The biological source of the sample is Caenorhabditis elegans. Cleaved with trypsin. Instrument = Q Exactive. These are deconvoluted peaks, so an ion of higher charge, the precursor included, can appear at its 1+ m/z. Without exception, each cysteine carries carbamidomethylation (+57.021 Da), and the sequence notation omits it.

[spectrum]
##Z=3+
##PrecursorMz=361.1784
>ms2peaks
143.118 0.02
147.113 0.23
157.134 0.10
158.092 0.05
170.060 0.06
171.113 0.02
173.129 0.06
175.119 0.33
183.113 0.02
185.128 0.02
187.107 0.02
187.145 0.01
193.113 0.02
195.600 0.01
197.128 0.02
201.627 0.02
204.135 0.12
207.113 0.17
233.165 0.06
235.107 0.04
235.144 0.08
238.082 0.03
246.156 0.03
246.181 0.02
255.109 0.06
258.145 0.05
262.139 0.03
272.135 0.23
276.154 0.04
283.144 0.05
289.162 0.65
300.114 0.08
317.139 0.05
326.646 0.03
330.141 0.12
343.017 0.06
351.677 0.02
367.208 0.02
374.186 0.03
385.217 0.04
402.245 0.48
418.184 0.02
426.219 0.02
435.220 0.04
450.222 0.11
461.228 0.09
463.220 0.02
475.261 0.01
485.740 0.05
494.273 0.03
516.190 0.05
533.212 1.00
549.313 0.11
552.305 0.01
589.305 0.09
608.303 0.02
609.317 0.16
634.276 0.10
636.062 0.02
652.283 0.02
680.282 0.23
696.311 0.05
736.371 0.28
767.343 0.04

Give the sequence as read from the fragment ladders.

The precursor m/z of 361.1784 at charge 3+ translates to a neutral mass of 1080.513 Da.

y ladder (C-terminus first), start = water + proton (19.018):
y1 175.119: +156.101 = R
y2 289.162: +114.043 = N
y3 402.245: +113.083 = L/I
y4 549.313: +147.068 = F
MH+ exceeds the last y ion by 532.21, corresponding to residues left unassigned

We read the b series from the N-terminus, starting from a proton (1.007):
b2 317.139: +316.132 = possibly C(+57.02) + R
b3 418.184: +101.045 = T
b4 533.212: +115.028 = D
b5 680.282: +147.070 = F
Between the last b ion and the whole peptide (MH+ - H2O): 383.23 = residues left unassigned

Sequence with mass gaps: (316.132 Da)TDFLNR. L stands for leucine or isoleucine, which have the same mass.

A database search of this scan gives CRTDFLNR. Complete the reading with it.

C(+57.02)R weighs 316.132, for the gap of 316.132.
Its calculated mass is 1080.513 Da, and the precursor gives 1080.513.

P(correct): 0.99
Peak annotations: 533.212 [b4], 289.162 [y2], 402.245 [y3], 175.119 [y1], 680.282 [b5], 272.135 [y2-NH3], 549.313 [y4], 300.114 [b2-NH3], 317.139 [b2], 516.190 [b4-NH3], 158.092 [y1-NH3], 385.217 [y3-NH3], 418.184 [b3], 201.627 [y3++], 652.283 [a5], 193.113 [y3-NH3++]